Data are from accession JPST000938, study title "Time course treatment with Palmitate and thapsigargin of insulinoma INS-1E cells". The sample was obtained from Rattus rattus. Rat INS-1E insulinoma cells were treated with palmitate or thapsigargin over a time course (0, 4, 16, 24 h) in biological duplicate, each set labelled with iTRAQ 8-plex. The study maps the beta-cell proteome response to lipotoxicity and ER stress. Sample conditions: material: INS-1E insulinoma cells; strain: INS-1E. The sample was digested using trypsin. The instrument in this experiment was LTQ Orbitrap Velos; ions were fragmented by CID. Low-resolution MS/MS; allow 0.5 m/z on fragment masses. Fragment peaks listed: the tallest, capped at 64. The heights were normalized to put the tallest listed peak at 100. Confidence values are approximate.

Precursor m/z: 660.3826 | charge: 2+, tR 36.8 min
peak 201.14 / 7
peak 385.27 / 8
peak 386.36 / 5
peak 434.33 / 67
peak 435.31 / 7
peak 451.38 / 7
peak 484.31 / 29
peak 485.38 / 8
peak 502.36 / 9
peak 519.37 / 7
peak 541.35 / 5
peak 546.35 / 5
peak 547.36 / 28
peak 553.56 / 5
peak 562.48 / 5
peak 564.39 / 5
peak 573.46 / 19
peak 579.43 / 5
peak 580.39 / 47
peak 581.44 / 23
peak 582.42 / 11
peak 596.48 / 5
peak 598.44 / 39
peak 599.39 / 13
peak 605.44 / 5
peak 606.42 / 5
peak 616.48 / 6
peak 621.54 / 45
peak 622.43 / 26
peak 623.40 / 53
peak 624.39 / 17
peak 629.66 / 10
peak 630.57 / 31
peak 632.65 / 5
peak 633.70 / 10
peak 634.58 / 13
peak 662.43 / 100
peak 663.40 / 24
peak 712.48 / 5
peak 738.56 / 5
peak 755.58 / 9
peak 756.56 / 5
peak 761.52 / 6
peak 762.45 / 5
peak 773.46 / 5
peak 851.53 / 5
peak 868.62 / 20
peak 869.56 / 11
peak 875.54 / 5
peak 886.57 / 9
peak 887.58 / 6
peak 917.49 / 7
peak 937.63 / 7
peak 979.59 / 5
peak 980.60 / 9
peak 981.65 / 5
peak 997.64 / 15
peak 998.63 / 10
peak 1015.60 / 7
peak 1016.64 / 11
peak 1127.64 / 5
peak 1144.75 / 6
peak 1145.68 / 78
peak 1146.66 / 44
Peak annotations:
mz,ion
662.43,b3
1145.68,b7
434.33,b1
1146.66,b7 iso1
547.36,b2
663.40,b3 iso1
868.62,y7-H2O
573.46,b7 2+
634.58,a3
869.56,y7-H2O iso1
755.58,y6-H2O
886.57,y7
385.27,y3-H2O
917.49,b5
519.37,a2
435.31,b1 iso1
761.52,b4
887.58,y7 iso1
1127.64,b7-H2O
541.35,y4-H2O
773.46,y6
Sequence: [iTRAQ8plex]-EIDVRIDR
Confidence in the match: low, 60%
Next best: [iTRAQ8plex]-EIDVRLDR (very low, 35%)
Neutral mass: 1318.751 Da